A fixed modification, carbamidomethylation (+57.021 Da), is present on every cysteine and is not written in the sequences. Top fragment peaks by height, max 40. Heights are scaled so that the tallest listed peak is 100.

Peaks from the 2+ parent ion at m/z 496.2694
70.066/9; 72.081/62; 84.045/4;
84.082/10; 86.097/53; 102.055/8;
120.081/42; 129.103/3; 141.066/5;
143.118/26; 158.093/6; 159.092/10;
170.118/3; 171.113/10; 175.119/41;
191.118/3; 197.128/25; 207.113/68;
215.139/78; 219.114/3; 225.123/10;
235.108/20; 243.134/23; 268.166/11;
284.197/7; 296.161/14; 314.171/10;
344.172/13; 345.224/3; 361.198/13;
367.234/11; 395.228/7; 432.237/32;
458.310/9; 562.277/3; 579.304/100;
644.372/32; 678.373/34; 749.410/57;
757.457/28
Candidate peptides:
1. ELAVFAWR (confidence 0.45)
2. EIAVFAWR (confidence 0.45)
Observed mass: 990.524 Da
Peak labels for the first candidate: 175.119: y1, 361.198: y2, 432.237: y3, 579.304: y4, 678.373: y5, 749.410: y6, 243.134: b2, 314.171: b3, 158.093: y1-NH3, 344.172: y2-NH3, 562.277: y4-NH3, 225.123: b2-H2O, 296.161: b3-H2O, 395.228: b4-H2O, 102.055: a1, 215.139: a2, 143.118: int(AV-CO), 171.113: int(AV), 191.118: int(FA-CO), 219.114: int(FA), 284.197: int(LAV), 72.081: imm(V), 84.045: imm(E-H2O), 86.097: imm(L/I), 120.081: imm(F), 159.092: imm(W)

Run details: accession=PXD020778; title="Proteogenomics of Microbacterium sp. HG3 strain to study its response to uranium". Source organism: Microbacterium sp. Experimental condition: strain: HG3. Enzymatic digestion was performed using trypsin. Instrument | Q Exactive HF.